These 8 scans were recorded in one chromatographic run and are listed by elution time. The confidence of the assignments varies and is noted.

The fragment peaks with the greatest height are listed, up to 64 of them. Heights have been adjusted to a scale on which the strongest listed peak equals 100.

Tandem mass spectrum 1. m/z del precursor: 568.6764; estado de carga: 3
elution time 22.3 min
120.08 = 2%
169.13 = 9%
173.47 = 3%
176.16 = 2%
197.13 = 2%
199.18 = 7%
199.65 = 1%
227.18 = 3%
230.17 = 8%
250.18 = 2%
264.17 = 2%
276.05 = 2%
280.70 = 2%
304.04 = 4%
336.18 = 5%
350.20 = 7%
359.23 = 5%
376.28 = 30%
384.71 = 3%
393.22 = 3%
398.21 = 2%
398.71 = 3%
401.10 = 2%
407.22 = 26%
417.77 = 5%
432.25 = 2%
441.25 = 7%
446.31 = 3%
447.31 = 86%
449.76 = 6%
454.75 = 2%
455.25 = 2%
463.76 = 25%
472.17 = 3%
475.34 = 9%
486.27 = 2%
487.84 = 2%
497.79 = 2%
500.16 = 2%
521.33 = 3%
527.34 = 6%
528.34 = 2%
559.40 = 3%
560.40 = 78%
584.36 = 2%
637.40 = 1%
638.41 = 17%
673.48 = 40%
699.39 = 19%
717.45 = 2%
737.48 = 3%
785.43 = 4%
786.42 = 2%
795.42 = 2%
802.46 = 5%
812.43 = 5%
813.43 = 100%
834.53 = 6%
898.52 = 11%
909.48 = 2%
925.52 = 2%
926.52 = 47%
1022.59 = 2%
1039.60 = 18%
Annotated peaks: 120.08 imm. F, 230.17 whole tag, 376.28 y(1), 447.31 y(2), 527.34 b(3), 584.36 b(4), 699.39 b(5), 1039.60 b(8)
Best candidate: [TMT6plex]-TPVGDILNAFAK[TMT6plex], probability 70% or [TMT6plex]-TPVGDINLAFAK[TMT6plex], probability 30%
These differ by one swap of neighbours.

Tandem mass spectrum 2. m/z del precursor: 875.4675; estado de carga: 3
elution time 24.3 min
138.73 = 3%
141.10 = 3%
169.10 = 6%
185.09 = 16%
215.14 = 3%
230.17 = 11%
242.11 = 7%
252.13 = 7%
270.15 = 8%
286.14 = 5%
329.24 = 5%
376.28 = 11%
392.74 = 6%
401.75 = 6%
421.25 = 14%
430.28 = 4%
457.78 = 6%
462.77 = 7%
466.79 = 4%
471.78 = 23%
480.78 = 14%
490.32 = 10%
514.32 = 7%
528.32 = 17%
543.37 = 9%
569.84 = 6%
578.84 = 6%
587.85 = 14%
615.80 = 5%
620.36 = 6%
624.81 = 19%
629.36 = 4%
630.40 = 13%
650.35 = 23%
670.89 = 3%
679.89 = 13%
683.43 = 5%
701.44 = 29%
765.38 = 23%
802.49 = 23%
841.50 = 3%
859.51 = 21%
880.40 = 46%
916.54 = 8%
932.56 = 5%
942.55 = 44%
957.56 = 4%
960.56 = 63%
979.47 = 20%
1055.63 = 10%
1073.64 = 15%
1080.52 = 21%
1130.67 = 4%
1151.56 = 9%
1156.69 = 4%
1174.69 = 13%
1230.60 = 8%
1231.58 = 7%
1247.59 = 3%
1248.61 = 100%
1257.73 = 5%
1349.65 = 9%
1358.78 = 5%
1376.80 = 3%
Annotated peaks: 141.10 internal-PA-CO, 169.10 internal-PA, 215.14 internal-TL, 230.17 whole tag, 252.13 internal-TPA-H2O, 270.15 internal-TPA, 329.24 b(1), 376.28 y(1), 430.28 b(2), 490.32 y(2), 543.37 b(3), 615.80 y(9)-H2O++, 624.81 y(9)++, 630.40 b(4), 650.35 y(3), 683.43 b(5)-H2O, 701.44 b(5), 765.38 y(4), 802.49 b(6), 841.50 b(7)-H2O, 859.51 b(7), 880.40 y(5), 932.56 a(8), 942.55 b(8)-H2O, 960.56 b(8), 979.47 y(6), 1055.63 b(9)-H2O, 1073.64 b(9), 1080.52 y(7), 1151.56 y(8), 1156.69 b(10)-H2O, 1174.69 b(10), 1230.60 y(9)-H2O, 1231.58 y(9)-NH3, 1248.61 y(9), 1257.73 b(11)-H2O, 1349.65 y(10), 1358.78 b(12)-H2O, 1376.80 b(12)
Best candidate: [TMT6plex]-VTLSATGTITTTPATVDDC[Carbamidomethyl]NK[TMT6plex], probability 99%
Molecular formula: C105[13C]8H192N26[15N]2O40S | Mass error: +1.0 ppm | Share of listed intensity explained: 75%

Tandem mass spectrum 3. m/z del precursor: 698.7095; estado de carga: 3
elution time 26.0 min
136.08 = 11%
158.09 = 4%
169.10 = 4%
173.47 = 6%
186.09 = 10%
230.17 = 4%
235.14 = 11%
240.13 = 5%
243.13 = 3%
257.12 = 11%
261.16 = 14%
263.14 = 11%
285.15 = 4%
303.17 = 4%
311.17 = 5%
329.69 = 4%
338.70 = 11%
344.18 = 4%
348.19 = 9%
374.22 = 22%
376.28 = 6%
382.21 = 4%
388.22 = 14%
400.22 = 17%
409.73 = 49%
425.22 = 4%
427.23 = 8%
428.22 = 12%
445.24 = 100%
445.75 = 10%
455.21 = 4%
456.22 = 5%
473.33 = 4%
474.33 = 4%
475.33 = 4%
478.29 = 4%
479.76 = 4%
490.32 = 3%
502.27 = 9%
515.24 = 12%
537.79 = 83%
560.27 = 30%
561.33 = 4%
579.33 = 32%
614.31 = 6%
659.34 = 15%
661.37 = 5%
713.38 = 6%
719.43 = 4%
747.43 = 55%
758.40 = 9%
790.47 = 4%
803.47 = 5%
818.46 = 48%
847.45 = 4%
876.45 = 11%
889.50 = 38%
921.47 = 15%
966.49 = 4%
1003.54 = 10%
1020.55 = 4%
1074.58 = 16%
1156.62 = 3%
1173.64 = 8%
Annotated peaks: 230.17 whole tag, 376.28 y(1), 661.37 b(5), 847.45 b(6), 966.49 y(6)
Best candidate: [TMT6plex]-GSSSLWPALSSC[Carbamidomethyl]QQK[TMT6plex], probability 90%
Molecular formula: C85[13C]8H150N22[15N]2O28S | Mass error: +4.1 ppm | Share of listed intensity explained: 3%

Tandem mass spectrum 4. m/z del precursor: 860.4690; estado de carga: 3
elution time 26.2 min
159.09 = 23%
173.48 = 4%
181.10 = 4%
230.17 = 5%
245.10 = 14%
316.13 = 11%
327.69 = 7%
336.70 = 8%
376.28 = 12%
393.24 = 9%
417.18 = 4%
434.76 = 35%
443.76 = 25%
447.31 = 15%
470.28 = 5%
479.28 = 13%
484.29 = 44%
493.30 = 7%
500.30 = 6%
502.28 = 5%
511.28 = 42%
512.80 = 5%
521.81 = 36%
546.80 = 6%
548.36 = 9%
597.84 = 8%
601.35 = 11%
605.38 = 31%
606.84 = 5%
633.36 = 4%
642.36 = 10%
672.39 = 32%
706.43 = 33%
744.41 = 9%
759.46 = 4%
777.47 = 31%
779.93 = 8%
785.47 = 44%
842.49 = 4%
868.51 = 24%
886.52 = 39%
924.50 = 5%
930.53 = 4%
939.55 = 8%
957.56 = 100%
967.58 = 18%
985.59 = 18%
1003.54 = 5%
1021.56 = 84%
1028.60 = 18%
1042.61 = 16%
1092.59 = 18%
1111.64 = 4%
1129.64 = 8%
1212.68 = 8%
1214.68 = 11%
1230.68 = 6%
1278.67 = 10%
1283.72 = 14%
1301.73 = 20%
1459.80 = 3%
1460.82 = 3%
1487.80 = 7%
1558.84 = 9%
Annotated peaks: 159.09 imm. W, 230.17 whole tag, 245.10 internal-PM[Oxidation], 316.13 internal-APM[Oxidation], 376.28 y(1), 417.18 internal-PM[Oxidation]AT, 447.31 y(2), 479.28 y(8)-CH4SO++, 500.30 b(3), 502.28 y(8)-H2O++, 511.28 y(8)++, 546.80 y(9)++, 548.36 y(3), 601.35 b(4), 605.38 y(4), 672.39 b(5), 706.43 y(5), 759.46 y(6)-H2O, 777.47 y(6), 785.47 b(6), 868.51 b(7)-H2O, 886.52 b(7), 924.50 y(7), 957.56 y(8)-CH4SO, 967.58 b(8)-H2O, 985.59 b(8), 1003.54 y(8)-H2O, 1021.56 y(8), 1028.60 y(9)-CH4SO, 1042.61 b(9), 1092.59 y(9), 1111.64 b(10)-H2O, 1129.64 b(10), 1212.68 b(11)-H2O, 1214.68 y(10)-CH4SO, 1230.68 b(11), 1278.67 y(10), 1283.72 b(12)-H2O, 1301.73 b(12), 1459.80 a(13), 1487.80 b(13), 1558.84 b(14)
Best candidate: [TMT6plex]-AAQTALTVGSTAWAPM[Oxidation]ATGTAK[TMT6plex], probability 99%
Molecular formula: C107[13C]8H189N27[15N]2O35S | Mass error: +0.8 ppm | Share of listed intensity explained: 76%

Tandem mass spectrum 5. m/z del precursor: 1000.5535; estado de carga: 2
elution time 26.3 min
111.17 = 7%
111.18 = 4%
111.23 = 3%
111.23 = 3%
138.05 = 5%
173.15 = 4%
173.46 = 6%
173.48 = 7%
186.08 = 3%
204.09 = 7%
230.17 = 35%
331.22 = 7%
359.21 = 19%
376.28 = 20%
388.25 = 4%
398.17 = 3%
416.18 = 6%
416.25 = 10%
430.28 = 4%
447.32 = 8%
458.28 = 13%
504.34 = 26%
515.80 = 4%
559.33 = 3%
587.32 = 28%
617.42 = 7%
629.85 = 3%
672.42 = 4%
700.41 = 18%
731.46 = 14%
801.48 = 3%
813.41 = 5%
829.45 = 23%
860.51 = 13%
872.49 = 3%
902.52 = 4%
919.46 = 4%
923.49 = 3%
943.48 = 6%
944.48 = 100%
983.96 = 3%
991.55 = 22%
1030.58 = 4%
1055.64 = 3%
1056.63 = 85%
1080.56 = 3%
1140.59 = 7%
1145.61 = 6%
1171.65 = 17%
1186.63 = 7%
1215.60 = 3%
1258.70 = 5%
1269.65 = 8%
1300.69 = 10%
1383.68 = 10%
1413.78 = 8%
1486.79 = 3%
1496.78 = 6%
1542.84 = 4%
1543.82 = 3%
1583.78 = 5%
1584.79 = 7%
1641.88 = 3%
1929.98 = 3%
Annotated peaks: 230.17 whole tag, 331.22 a(1), 359.21 b(1), 376.28 y(1), 430.28 a(2), 447.32 y(2), 458.28 b(2), 504.34 y(3), 559.33 a(3), 587.32 b(3), 617.42 y(4), 672.42 a(4), 700.41 b(4), 731.46 y(5), 829.45 b(5), 860.51 y(6), 944.48 b(6), 991.55 precursor-H2O++, 1056.63 y(8), 1140.59 b(8), 1171.65 y(9), 1269.65 b(9), 1300.69 y(10), 1383.68 b(10), 1413.78 y(11), 1496.78 b(11), 1542.84 y(12), 1641.88 y(13)
Best candidate: [TMT6plex]-EVELEDPVENIGAK[TMT6plex], probability 99%
Molecular formula: C82[13C]8H148N18[15N]2O30 | Mass error: +2.3 ppm | Share of listed intensity explained: 77%

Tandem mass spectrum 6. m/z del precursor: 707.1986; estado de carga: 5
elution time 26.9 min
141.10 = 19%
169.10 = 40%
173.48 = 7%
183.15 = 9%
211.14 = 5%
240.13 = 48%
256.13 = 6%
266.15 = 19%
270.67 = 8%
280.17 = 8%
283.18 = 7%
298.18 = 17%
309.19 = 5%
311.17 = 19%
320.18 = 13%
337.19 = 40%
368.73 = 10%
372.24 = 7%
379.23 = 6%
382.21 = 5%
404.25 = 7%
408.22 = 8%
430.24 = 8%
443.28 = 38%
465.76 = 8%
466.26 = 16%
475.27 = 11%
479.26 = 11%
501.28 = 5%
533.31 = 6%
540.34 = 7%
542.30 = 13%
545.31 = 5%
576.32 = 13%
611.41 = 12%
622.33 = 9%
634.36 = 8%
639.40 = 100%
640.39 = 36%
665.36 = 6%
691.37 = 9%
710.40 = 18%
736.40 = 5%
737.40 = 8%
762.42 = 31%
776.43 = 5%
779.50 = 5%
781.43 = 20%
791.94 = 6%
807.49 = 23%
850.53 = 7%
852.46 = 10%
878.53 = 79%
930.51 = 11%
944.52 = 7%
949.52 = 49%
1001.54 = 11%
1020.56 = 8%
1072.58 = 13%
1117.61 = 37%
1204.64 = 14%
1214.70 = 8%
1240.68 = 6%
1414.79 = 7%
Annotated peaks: 141.10 internal-AP-CO, 169.10 internal-AP, 183.15 internal-PI-CO, 211.14 internal-PI, 240.13 internal-AAP, 256.13 internal-SPA, 266.15 internal-APP, 280.17 internal-PIS-H2O, 298.18 internal-PIS, 311.17 internal-AAPA, 320.18 y(7)++, 337.19 internal-PAAP, 372.24 b(2), 379.23 internal-PAPI, 408.22 internal-PAAAP, 443.28 b(3), 466.26 internal-PAPIS, 475.27 y(11)++, 479.26 internal-PAAAPA, 533.31 internal-PVPAAP, 540.34 b(4), 542.30 y(6), 611.41 a(5), 622.33 y(7)-NH3, 639.40 b(5), 710.40 y(8), 779.50 a(7), 781.43 y(9), 791.94 y(18)++, 807.49 b(7), 850.53 a(8), 852.46 y(10), 878.53 b(8), 949.52 y(11), 1020.56 y(12), 1117.61 y(13), 1204.64 y(14), 1214.70 b(12), 1414.79 y(16)
Best candidate: [TMT6plex]-AAAPVPAAPPAAPVSAAPAAAPAPISPAPAAAPPAAGAR, probability 90%
Molecular formula: C158[13C]4H260N43[15N]O44 | Mass error: +0.0 ppm | Share of listed intensity explained: 76%

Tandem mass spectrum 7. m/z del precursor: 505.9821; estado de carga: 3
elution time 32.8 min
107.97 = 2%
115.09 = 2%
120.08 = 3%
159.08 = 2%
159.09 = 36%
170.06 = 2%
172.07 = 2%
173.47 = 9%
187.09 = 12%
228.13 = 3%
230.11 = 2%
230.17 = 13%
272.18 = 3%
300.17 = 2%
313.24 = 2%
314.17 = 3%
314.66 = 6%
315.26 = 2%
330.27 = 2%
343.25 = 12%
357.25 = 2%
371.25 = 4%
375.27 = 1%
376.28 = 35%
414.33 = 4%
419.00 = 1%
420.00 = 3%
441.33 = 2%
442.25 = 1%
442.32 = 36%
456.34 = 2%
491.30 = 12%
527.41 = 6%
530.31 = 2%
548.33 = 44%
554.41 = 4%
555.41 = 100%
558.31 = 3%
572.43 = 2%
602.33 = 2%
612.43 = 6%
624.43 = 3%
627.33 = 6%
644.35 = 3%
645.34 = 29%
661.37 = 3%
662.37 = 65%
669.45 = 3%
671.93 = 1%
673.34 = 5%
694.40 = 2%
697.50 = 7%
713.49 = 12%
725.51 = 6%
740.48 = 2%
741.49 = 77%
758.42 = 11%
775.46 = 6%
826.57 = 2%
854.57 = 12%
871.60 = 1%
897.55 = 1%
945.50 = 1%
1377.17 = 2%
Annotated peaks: 159.09 imm. W, 172.07 internal-NG, 228.13 internal-IN, 230.17 whole tag, 272.18 internal-IW-CO, 300.17 internal-IW, 315.26 a(1), 343.25 b(1), 376.28 y(1), 414.33 a(2), 442.32 b(2), 491.30 y(2), 527.41 a(3), 530.31 y(3)-H2O, 548.33 y(3), 555.41 b(3), 644.35 y(4)-H2O, 645.34 y(4)-NH3, 662.37 y(4), 713.49 a(4), 741.49 b(4), 758.42 y(5)-NH3, 854.57 b(5)
Best candidate: [TMT6plex]-LVIWINGDK[TMT6plex], probability 99%
Molecular formula: C66[13C]8H120N14[15N]2O17 | Mass error: +1.2 ppm | Share of listed intensity explained: 80%

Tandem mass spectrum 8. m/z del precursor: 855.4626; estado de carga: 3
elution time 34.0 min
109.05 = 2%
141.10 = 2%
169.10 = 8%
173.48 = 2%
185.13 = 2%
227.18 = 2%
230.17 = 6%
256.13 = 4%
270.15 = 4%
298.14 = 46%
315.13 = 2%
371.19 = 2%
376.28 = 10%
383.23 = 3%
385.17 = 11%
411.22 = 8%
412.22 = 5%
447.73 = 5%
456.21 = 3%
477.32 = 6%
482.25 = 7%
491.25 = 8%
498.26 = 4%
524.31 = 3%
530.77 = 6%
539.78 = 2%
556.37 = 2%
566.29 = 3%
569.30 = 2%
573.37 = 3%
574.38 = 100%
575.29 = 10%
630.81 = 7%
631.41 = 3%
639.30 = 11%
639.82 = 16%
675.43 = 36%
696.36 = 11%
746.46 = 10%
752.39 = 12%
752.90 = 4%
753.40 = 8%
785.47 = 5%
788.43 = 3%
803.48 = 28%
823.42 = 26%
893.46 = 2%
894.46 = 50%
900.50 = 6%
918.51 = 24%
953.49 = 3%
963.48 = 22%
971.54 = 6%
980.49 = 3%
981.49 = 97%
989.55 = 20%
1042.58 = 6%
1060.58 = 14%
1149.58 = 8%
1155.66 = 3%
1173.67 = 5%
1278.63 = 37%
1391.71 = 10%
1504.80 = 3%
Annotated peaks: 141.10 internal-PA-CO, 169.10 internal-PA, 185.13 internal-LA, 227.18 internal-IL, 230.17 whole tag, 256.13 internal-ASP, 270.15 internal-ATP, 298.14 internal-PAE, 315.13 internal-AADG, 371.19 internal-DLAA, 376.28 y(1), 385.17 internal-SPAE, 411.22 internal-PAEI, 477.32 y(2), 524.31 internal-PAEIL, 556.37 y(3)-H2O, 574.38 y(3), 639.30 b(3), 675.43 y(4), 746.46 y(5), 752.39 b(4), 785.47 y(6)-H2O, 803.48 y(6), 823.42 b(5), 894.46 b(6), 900.50 y(7)-H2O, 918.51 y(7), 953.49 a(7), 963.48 b(7)-H2O, 971.54 y(8)-H2O, 981.49 b(7), 989.55 y(8), 1042.58 y(9)-H2O, 1060.58 y(9), 1149.58 b(9), 1155.66 y(10)-H2O, 1173.67 y(10), 1278.63 b(10), 1391.71 b(11), 1504.80 b(12)
Best candidate: [TMT6plex]-MYDLAASPAEILAADGATPTK[TMT6plex], probability 99%
Molecular formula: C108[13C]8H188N24[15N]2O36S | Mass error: +2.0 ppm | Share of listed intensity explained: 85%

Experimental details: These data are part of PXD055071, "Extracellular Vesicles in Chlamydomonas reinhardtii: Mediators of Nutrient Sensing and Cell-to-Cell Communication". This sample is of Chlamydomonas reinhardtii origin. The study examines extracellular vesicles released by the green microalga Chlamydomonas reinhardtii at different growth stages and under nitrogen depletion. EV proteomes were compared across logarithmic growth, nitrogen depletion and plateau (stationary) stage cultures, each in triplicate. Experimental condition: material: extracellular vesicles from culture medium. Proteolytic enzyme: trypsin. The measurements used Orbitrap Fusion as the mass spectrometer and HCD for fragmentation.